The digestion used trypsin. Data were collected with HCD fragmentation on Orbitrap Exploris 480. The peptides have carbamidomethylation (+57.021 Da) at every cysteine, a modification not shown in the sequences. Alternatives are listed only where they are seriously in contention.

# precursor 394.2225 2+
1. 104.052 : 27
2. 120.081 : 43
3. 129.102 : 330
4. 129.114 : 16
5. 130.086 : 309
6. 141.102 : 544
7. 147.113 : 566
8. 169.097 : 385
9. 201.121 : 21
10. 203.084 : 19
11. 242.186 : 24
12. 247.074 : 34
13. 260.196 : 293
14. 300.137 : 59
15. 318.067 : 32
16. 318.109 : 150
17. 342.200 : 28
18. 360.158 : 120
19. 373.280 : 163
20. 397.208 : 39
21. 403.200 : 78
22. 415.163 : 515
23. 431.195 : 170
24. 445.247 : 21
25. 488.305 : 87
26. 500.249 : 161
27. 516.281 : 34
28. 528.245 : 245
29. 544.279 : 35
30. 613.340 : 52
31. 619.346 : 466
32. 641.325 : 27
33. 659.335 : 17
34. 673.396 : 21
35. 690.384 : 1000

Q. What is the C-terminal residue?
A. K (lysine).

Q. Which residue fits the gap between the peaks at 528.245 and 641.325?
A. The distance between the peaks is 113.080, which fits the residue mass of leucine or isoleucine (L/I), 113.084.

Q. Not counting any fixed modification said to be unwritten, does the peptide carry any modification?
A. No, none to report.

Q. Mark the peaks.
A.
147.113	y1+ +K
260.196	y2+ +L
373.280	y3+ +I
488.305	y4+ +D
619.346	y5+ +M
690.384	y6+ +A
169.097	b2+ +PA
300.137	b3+ +M
415.163	b4+ +D
528.245	b5+ +I
641.325	b6+ +L
129.102	y1-H2O+
130.086	y1-NH3+
242.186	y2-H2O+
141.102	a2+
500.249	a5+
613.340	a6+
203.084	int. AM
247.074	int. MD
318.109	int. AMD
342.200	int. DIL
360.158	int. MDI
431.195	int. AMDI
104.052	M immonium

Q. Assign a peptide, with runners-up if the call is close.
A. PAMDILK 99%

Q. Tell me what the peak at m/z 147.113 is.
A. The ion observed at m/z 147.113 is y1+. It represents the last residue (K), charge 1+.

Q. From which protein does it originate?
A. Transcription termination factor Rho (rho, Q1MA17, Rhizobium johnstonii), residues 359 to 365; it is shared, with other genes numbering 1.